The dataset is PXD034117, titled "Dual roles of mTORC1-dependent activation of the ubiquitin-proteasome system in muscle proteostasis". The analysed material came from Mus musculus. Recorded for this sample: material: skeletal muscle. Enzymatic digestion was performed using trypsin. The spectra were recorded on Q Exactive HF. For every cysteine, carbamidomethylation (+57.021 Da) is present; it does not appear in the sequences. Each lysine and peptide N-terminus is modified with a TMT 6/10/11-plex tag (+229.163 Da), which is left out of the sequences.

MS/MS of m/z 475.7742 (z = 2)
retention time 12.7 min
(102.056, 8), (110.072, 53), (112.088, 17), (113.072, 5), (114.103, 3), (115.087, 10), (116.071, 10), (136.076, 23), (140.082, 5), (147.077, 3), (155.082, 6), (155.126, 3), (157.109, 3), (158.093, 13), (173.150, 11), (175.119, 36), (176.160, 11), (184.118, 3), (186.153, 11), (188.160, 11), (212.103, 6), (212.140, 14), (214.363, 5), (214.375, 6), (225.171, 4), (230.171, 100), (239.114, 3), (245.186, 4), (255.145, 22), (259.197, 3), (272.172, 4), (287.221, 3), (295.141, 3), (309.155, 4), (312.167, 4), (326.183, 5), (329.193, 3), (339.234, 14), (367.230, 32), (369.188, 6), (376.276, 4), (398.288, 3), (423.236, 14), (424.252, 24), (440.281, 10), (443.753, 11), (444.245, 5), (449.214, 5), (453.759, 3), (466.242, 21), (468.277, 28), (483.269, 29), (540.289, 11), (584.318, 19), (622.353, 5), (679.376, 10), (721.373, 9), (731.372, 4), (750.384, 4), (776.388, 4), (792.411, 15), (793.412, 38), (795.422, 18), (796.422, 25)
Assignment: HTPGGPR
Confidence in the match: 98%
Modifications: only the fixed ones
Share of listed intensity explained: 54%
Cleavages seen: 5 of 6
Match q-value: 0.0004
Protein: Mannose-1-phosphate guanylyltransferase regulatory subunit alpha (Gmppa, Q922H4)
Species: Mus musculus
Precursor neutral mass: 949.534 Da
Peak labels:
(102.056, 8) ?, (110.072, 53) H immonium, (112.088, 17) R-NH3 immonium, (113.072, 5) ?, (114.103, 3) ?, (115.087, 10) ?, (116.071, 10) ?, (136.076, 23) ?, (140.082, 5) ?, (147.077, 3) ?, (155.082, 6) ?, (155.126, 3) ?, (157.109, 3) y1-H2O, (158.093, 13) y1-NH3, (173.150, 11) ?, (175.119, 36) y1, (176.160, 11) ?, (184.118, 3) ?, (186.153, 11) ?, (188.160, 11) ?, (212.103, 6) internal PGG, (212.140, 14) ?, (214.363, 5) ?, (214.375, 6) ?, (225.171, 4) ?, (230.171, 100) tag ion, (239.114, 3) ?, (245.186, 4) ?, (255.145, 22) y2-NH3, (259.197, 3) ?, (272.172, 4) y2, (287.221, 3) ?, (295.141, 3) ?, (309.155, 4) internal PGGP, (312.167, 4) y3-NH3, (326.183, 5) ?, (329.193, 3) y3, (339.234, 14) a1, (367.230, 32) b1, (369.188, 6) y4-NH3, (376.276, 4) ?, (398.288, 3) ?, (423.236, 14) ?, (424.252, 24) ?, (440.281, 10) a2, (443.753, 11) ?, (444.245, 5) ?, (449.214, 5) ?, (453.759, 3) ?, (466.242, 21) y5-NH3, (468.277, 28) b2, (483.269, 29) y5, (540.289, 11) ?, (584.318, 19) y6, (622.353, 5) b4, (679.376, 10) b5, (721.373, 9) ?, (731.372, 4) ?, (750.384, 4) ?, (776.388, 4) ?, (792.411, 15) ?, (793.412, 38) ?, (795.422, 18) ?, (796.422, 25) ?